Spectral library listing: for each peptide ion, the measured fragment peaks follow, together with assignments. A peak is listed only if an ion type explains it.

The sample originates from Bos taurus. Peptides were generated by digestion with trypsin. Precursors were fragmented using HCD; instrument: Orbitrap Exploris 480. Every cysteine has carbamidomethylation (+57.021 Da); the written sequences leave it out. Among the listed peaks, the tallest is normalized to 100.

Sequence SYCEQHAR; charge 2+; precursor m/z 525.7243
[
223.107	100% (a2)
800.346	98% (y6)
640.316	39% (y5)
133.043	29% (imm C(cam))
136.075	25% (imm Y)
511.273	22% (y4)
400.676	21% (y6(2+))
110.071	20% (imm H)
175.119	19% (y1)
383.214	17% (y3)
246.156	14% (y2)
783.320	12% (y6-17)
482.208	9% (y7(2+))
251.102	9% (b2)
377.156	9% (int(EQH-18))
392.163	7% (y6-17(2+))
290.080	5% (int(CE))
395.166	5% (int(EQH))
494.245	4% (y4-17)
262.085	4% (int(CE-28))
411.133	4% (b3)
622.305	4% (y5-18)
]
Match confidence: 99%

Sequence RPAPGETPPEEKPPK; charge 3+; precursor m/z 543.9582
[
709.363	100% (b7)
824.451	96% (y7)
129.102	95% (y1-18)
461.255	93% (y8(2+))
608.315	90% (b6)
341.218	89% (y3)
681.368	62% (a7)
691.352	39% (b7-18)
581.291	36% (int(PPEEK))
921.504	35% (y8)
147.113	31% (y1)
452.250	30% (y8-18(2+))
412.729	29% (y7(2+))
479.273	24% (b5)
254.161	21% (b2)
244.165	19% (y2)
580.319	18% (a6)
484.239	16% (int(PEEK))
130.086	16% (y1-17)
325.199	14% (b3)
727.400	14% (y6)
227.102	11% (int(PE))
403.724	11% (y7-18(2+))
323.208	10% (y3-18)
240.134	10% (int(EK-18))
356.145	10% (int(PEE))
598.357	9% (y5)
469.313	9% (y4)
226.119	9% (int(APG))
169.097	8% (int(PA))
284.123	8% (int(PGE))
195.113	8% (int(PP))
258.145	8% (int(EK))
]
Match confidence: 99%

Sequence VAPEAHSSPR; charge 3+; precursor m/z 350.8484
[
143.118	100% (a2)
446.235	80% (y4)
654.331	72% (y6)
110.071	53% (imm H)
783.374	50% (y7)
583.294	46% (y5)
440.716	46% (y8(2+))
292.151	44% (y5(2+))
171.113	33% (b2)
175.119	32% (y1)
327.669	30% (y6(2+))
383.186	22% (y7-18(2+))
298.140	19% (int(APE))
392.190	19% (y7(2+))
359.203	17% (y3)
283.146	16% (y5-18(2+))
294.147	16% (b6-18(2+))
272.171	14% (y2)
255.145	14% (y2-17)
397.208	13% (b4)
]
Match confidence: 99%